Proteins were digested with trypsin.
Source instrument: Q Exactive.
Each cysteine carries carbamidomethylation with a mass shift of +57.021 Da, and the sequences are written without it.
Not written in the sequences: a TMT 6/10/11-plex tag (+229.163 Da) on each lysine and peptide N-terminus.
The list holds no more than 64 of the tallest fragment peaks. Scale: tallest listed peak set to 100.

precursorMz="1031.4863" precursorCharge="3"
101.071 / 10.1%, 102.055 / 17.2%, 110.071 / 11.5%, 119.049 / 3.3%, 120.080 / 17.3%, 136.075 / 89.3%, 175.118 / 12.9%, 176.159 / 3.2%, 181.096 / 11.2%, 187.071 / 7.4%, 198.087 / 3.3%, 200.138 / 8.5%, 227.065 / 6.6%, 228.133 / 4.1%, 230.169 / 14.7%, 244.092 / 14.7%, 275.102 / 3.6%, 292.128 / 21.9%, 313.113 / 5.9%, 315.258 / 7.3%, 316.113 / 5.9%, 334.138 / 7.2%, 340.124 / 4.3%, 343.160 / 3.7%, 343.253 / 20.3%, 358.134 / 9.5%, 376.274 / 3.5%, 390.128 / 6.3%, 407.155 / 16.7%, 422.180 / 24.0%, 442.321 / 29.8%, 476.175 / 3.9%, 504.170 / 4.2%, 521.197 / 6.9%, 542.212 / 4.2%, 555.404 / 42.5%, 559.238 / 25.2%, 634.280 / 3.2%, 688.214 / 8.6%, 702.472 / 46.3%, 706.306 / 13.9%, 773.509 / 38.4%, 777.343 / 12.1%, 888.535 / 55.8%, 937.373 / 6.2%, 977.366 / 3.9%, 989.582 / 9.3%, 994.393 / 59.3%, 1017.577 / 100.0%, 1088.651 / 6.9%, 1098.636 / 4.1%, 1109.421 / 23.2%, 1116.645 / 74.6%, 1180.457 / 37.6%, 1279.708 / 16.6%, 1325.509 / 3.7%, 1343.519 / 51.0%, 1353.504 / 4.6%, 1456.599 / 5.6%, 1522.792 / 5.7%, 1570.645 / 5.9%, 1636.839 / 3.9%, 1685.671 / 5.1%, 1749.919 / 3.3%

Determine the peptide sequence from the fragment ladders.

Precursor (3+) at m/z 1031.4863: neutral mass 3091.437 Da.

From the C-terminus, the y series, with water plus one proton (19.018) as its origin:
y1 175.118: +156.100 = R
y3 422.180: +247.062 = tentatively C(+57.02) + S, order unknown
y4 559.238: +137.058 = H
y5 706.306: +147.068 = F
y6 777.343: +71.037 = A
y7 937.373: +160.030 = C(+57.02)
y8 994.393: +57.020 = G
y9 1109.421: +115.028 = D
y10 1180.457: +71.036 = A
y11 1343.519: +163.062 = Y
y12 1456.599: +113.080 = L/I
y13 1570.645: +114.046 = N
y14 1685.671: +115.026 = D
What is left from the last y ion to MH+: 1406.77 = an unread stretch

b-ion ladder, read starting at the N-terminus, from a single proton (1.007):
b1 343.253: +342.246 = L/I with the terminal +229.16
b2 442.321: +99.068 = V
b3 555.404: +113.083 = L/I
b4 702.472: +147.068 = F
b5 773.509: +71.037 = A
b6 888.535: +115.026 = D
b7 1017.577: +129.042 = E
b8 1116.645: +99.068 = V
b9 1279.708: +163.063 = Y
b11 1522.792: +243.084 = tentatively D + Q, or E + N, or G + W, order unknown
b12 1636.839: +114.047 = N
b13 1749.919: +113.080 = L/I

From b 1279.708, y 1685.671 and the neutral mass: 128.07 = Q

That gives LVLFADEVYQDNLYADGCAFH<gap 247.062>R; these steps do not settle the rest. L is written for L/I.

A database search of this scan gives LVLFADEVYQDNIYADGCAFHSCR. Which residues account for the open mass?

SC(cam) accounts for the 247.062 gap (calc. 247.063).
Whole peptide: calculated 3091.437 Da, measured 3091.437.

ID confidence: very high
Matched peaks:
y1 175.118
y3 422.180
y4 559.238
y5 706.306
y6 777.343
y7 937.373
y8 994.393
y9 1109.421
y10 1180.457
y11 1343.519
y12 1456.599
y13 1570.645
y14 1685.671
b1 343.253
b2 442.321
b3 555.404
b4 702.472
b5 773.509
b6 888.535
b7 1017.577
b8 1116.645
b9 1279.708
b11 1522.792
b12 1636.839
b13 1749.919
y4-NH3 542.212
y8-NH3 977.366
y11-H2O 1325.509
b8-H2O 1098.636
a1 315.258
a7 989.582
a8 1088.651
internal AD 187.071
internal NI-CO 200.138
internal NI 228.133
internal QD 244.092
internal YQ 292.128
internal ADE 316.113
internal FAD 334.138
internal DNI 343.160
internal QDN 358.134
internal YQD 407.155
internal YQDN 521.197
imm. Q 101.071
imm. E 102.055
imm. H 110.071
imm. F 120.080
imm. Y 136.075
tag ion 230.169